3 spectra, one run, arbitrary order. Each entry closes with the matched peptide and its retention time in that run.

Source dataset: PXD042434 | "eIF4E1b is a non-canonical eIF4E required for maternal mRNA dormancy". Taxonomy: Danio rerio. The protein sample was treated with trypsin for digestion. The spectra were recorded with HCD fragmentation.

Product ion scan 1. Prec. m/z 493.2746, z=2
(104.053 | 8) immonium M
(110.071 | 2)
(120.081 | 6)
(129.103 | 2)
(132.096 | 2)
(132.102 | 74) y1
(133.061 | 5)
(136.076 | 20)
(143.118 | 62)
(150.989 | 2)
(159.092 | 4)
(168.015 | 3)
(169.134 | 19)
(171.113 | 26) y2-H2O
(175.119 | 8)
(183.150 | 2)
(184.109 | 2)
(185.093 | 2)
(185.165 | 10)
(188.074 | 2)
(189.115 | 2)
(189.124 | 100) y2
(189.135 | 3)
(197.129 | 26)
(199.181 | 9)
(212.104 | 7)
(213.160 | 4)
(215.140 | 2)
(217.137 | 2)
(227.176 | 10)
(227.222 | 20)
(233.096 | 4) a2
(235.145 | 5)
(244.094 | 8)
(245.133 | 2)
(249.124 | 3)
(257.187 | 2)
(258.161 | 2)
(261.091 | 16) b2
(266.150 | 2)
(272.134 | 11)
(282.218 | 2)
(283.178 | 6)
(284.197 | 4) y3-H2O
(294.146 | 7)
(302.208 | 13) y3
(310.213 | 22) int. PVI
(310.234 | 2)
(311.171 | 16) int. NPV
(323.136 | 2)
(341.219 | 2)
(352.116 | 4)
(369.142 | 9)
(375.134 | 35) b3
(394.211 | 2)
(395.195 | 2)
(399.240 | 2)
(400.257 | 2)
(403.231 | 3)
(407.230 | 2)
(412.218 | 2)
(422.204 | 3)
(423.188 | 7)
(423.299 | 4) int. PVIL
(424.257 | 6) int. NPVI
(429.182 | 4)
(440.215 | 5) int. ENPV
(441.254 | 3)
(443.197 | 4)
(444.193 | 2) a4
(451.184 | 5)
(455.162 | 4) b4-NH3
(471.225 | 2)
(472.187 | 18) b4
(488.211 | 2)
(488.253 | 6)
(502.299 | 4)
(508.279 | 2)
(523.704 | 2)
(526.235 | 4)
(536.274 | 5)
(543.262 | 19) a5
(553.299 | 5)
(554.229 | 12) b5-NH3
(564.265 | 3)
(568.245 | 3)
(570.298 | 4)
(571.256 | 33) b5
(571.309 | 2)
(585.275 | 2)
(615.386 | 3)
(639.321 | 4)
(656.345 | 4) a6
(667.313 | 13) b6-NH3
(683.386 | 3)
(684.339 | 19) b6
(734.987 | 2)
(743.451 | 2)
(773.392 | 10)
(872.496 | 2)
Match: MENPVILGL (prob. 99%)
Eluted at 108.3 min

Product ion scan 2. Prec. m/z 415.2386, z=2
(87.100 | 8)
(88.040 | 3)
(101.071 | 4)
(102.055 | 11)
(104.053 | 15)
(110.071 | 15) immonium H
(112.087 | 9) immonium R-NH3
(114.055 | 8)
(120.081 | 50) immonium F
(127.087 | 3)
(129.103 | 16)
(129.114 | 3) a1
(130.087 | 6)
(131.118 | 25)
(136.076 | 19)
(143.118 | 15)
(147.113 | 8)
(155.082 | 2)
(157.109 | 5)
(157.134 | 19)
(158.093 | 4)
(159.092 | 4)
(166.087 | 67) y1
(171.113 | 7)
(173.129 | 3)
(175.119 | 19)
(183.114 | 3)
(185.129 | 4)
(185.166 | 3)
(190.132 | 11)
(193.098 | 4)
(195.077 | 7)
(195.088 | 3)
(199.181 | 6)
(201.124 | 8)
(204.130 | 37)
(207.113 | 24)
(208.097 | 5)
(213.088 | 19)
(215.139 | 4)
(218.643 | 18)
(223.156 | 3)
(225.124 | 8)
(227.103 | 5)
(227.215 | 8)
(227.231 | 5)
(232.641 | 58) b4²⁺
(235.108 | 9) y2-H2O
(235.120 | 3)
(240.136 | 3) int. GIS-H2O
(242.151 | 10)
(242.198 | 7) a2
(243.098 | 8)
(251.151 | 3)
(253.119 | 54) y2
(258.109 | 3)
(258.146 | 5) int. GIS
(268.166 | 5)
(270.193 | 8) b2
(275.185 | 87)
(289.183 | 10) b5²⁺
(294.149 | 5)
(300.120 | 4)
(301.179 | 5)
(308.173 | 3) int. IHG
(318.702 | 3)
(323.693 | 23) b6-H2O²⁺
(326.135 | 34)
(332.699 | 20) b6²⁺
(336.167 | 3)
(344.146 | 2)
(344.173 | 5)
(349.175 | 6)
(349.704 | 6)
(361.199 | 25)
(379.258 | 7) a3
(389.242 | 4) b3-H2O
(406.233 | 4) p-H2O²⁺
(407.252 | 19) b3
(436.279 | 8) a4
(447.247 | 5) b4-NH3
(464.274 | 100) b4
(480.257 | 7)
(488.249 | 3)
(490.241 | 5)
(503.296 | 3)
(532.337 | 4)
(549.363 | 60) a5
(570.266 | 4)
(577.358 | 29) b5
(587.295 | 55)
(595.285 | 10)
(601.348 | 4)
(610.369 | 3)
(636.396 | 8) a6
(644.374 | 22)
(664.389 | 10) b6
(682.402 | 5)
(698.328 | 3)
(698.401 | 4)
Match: RIHGISF (prob. 90%)
Eluted at 40.9 min

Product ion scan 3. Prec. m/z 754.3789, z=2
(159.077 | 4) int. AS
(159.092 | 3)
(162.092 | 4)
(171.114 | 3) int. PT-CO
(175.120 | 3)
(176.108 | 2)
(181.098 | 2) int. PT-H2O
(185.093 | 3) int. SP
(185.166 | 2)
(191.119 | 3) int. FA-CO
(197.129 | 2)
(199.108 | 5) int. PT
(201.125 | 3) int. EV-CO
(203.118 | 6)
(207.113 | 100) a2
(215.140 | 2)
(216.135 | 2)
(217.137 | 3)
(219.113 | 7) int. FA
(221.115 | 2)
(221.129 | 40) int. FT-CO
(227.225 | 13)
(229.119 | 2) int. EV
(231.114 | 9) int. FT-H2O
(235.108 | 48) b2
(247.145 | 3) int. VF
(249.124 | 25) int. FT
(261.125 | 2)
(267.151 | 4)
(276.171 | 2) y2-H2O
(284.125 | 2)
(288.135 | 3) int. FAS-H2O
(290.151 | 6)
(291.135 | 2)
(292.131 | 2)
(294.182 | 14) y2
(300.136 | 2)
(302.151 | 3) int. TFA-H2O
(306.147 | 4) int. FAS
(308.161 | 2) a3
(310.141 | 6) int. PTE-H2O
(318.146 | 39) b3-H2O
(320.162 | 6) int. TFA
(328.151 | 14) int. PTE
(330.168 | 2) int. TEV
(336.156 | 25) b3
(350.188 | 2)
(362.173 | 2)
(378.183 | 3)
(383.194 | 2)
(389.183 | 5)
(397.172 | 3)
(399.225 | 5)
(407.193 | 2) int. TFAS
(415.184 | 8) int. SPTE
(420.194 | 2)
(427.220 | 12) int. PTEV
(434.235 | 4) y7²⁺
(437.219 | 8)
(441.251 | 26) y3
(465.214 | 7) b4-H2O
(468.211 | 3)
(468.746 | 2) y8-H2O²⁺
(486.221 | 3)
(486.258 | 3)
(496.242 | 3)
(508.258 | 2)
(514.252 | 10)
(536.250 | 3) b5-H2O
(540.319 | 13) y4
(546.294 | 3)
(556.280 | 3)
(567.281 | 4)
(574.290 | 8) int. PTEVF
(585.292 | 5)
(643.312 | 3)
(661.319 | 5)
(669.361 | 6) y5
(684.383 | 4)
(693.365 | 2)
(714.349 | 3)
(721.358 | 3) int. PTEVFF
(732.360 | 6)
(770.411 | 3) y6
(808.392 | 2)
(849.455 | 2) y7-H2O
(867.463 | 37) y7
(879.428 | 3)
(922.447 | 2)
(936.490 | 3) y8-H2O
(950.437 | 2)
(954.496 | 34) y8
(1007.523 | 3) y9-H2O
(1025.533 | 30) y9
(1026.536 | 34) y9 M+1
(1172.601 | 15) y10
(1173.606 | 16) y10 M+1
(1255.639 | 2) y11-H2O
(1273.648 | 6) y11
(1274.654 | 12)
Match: SFTFASPTEVFFK (prob. 99%)
Eluted at 105.9 min